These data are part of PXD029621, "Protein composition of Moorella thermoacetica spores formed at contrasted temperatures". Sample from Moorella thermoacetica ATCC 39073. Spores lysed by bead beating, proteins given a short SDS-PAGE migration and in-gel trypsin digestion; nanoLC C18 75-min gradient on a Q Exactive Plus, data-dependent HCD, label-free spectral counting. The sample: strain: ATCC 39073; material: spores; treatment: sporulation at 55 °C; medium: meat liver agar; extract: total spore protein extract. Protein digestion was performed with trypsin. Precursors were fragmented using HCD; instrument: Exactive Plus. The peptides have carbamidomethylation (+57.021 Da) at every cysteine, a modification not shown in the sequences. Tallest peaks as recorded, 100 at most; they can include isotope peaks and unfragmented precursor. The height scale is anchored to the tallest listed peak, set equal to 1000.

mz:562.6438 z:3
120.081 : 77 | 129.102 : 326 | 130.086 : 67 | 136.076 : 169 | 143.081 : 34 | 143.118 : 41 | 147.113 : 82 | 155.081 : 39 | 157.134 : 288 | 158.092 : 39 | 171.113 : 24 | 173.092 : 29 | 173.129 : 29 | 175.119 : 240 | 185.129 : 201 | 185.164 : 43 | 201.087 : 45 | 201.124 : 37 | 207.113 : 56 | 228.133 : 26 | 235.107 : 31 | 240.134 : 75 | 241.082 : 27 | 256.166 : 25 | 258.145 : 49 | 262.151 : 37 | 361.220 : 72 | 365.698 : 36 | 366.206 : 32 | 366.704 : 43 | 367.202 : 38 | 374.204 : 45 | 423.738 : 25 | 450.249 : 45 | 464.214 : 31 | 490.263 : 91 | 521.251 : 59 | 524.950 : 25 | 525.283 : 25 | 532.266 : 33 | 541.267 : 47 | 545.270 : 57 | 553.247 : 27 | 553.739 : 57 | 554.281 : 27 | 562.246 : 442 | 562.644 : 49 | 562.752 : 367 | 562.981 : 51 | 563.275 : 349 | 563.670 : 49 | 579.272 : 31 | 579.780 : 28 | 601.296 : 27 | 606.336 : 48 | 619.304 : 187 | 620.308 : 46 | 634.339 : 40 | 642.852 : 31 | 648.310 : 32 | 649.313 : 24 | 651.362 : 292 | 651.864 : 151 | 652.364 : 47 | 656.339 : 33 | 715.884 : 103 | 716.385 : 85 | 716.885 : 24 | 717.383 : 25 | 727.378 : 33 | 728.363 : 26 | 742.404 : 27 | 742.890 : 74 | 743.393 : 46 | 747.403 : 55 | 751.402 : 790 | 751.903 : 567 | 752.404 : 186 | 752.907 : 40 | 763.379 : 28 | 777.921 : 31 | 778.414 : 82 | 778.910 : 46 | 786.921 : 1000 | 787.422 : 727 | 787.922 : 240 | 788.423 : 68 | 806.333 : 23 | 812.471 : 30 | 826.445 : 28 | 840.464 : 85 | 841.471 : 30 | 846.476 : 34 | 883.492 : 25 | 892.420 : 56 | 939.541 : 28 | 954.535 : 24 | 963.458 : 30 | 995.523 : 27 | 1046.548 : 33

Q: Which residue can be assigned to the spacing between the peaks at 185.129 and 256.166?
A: They sit 71.037 apart, and that matches alanine (A) (residue mass 71.037).

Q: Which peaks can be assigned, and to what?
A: 175.119 -> y1 +R, 262.151 -> y2 +S, 361.220 -> y3 +V, 490.263 -> y4 +E, 619.304 -> y5 +E, 747.403 -> y6 +K, 374.204 -> y6++, 846.476 -> y7 +V, 423.738 -> y7++, 1046.548 -> y9 +AE, 651.362 -> y11++ +VR, 715.884 -> y12++ +E, 751.402 -> y13++ +A, 786.921 -> y14++ +A, 524.950 -> y14+++, 185.129 -> b2 +IA, 256.166 -> b3 +A, 840.464 -> b8, 158.092 -> y1-NH3, 601.296 -> y5-H2O, 642.852 -> y11-NH3++, 742.404 -> y13-H2O++, 742.890 -> y13-NH3++, 777.921 -> y14-H2O++, 778.414 -> y14-NH3++, 157.134 -> a2, 562.644 -> parent+++, 143.081 -> internal AA, 173.092 -> internal AE-CO, 201.087 -> internal AE, 240.134 -> internal KE-H2O, 258.145 -> internal KE, 525.283 -> y14+++ isotope, 562.981 -> parent+++ isotope, 620.308 -> y5 isotope, 651.864 -> y11++ isotope, 652.364 -> y11++ 2nd isotope, 716.385 -> y12++ isotope, 716.885 -> y12++ 2nd isotope, 717.383 -> y12++ 3rd isotope, 743.393 -> y13-NH3++ isotope, 751.903 -> y13++ isotope, 752.404 -> y13++ 2nd isotope, 752.907 -> y13++ 3rd isotope, 778.910 -> y14-NH3++ isotope, 787.422 -> y14++ isotope, 787.922 -> y14++ 2nd isotope, 788.423 -> y14++ 3rd isotope, 841.471 -> b8 isotope

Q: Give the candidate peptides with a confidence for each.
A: IAAEVRAEVKEEVSR (almost certain, 99%)